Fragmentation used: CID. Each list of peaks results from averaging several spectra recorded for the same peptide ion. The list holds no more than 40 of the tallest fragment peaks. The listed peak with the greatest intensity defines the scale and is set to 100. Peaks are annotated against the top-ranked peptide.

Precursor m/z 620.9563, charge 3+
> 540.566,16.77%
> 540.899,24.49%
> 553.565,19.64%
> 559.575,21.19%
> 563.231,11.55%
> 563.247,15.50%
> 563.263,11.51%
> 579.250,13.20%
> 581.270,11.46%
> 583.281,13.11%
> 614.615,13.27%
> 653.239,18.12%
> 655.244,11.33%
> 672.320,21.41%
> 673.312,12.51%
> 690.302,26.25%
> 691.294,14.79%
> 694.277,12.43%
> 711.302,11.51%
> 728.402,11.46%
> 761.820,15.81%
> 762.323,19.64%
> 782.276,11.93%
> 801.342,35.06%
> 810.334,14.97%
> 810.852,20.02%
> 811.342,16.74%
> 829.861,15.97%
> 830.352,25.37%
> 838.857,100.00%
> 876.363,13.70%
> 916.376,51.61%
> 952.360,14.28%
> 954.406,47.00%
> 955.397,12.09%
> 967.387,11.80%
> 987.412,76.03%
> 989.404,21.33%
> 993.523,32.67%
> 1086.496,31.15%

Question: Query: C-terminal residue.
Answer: R (arginine).

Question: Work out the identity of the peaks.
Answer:
mz,ion
540.566,y14(3+)
540.899,y14(3+) isotope
559.575,y15(3+)
672.320,y5
673.312,y5 isotope
711.302,y12(2+)
761.820,y13(2+)
762.323,y13(2+) isotope
801.342,y6
810.334,y14(2+)
829.861,y15-H2O(2+)
830.352,y15-NH3(2+)
838.857,y15(2+)
916.376,y7
987.412,y8
1086.496,y9

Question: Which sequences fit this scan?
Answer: AIGPTDGYVADETQMHR 99%